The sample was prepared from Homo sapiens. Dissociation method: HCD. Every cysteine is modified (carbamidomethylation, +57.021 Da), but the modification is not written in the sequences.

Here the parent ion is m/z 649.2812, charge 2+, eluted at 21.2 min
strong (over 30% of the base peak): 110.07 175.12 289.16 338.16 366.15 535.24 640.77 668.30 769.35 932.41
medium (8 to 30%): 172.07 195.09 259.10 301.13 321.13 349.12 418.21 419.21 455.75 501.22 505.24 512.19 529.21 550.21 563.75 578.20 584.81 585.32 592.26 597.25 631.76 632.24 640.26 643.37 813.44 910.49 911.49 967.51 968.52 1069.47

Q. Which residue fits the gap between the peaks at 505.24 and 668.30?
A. Observed difference: 163.06. Matching residue: tyrosine (Y). Residue mass: 163.06.

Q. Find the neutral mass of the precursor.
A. It is 1296.548 Da, since (m/z − 1.00728) × 2 gives that value.

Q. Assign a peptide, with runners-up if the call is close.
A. {"NGGHYTYSENR": 0.99}

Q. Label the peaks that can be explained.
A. 932.41: y7; 110.07: immonium H; 769.35: y6; 640.77: prec-NH3++; 366.15: b4; 535.24: y8++; 289.16: y2; 338.16: a4; 668.30: y5; 175.12: y1; 349.12: b4-NH3; 505.24: y4; 529.21: b5; 172.07: b2; 563.75: y9++; 501.22: a5; 592.26: y10++; 418.21: y3; 301.13: internal-HY; 195.09: internal-GH; 512.19: b5-NH3; 1069.47: y8

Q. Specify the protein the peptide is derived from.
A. Parkinson disease protein 7 (PARK7, Q99497), residues 135 to 145.